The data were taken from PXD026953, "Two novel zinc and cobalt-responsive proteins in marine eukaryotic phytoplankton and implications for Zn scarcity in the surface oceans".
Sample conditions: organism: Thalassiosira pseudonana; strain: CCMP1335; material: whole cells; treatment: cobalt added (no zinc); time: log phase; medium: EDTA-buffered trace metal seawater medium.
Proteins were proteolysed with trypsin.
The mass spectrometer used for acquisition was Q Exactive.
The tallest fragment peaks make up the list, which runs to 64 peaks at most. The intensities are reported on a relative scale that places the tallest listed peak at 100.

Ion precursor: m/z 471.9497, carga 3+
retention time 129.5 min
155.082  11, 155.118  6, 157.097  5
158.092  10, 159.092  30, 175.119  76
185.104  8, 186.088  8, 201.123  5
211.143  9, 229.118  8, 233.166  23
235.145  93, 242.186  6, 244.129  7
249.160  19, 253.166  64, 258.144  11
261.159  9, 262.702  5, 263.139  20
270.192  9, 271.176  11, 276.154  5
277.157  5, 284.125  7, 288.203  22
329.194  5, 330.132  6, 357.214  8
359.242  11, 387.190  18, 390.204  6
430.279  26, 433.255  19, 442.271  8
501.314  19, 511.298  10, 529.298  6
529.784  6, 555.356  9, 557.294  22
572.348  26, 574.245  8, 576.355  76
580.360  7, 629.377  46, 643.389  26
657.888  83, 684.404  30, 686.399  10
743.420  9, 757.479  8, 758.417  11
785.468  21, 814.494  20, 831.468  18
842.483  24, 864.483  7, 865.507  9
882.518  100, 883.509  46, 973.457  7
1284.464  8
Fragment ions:
155.082: PG internal
157.097: GV internal
158.092: y1-NH3
175.119: y1
186.088: GQ internal
235.145: a2
249.160: YL-CO internal
263.139: b2
270.192: y2-H2O
271.176: y2-NH3
277.157: YL internal
288.203: y2
433.255: YLR internal
511.298: y10-NH3 2+
572.348: y5
576.355: y11 2+
629.377: b5
657.888: y12 2+
686.399: b6
785.468: b7
814.494: a8
842.483: b8
882.518: y9
Candidates:
#1 VYLRPGVGVGQLR (prob. 99%)
Bonds covered: 9 of 12
Protein: Small ribosomal subunit protein eS19 (RS19, B8C3T8)
Residues: 68-80
Neutral mass: 1412.827 Da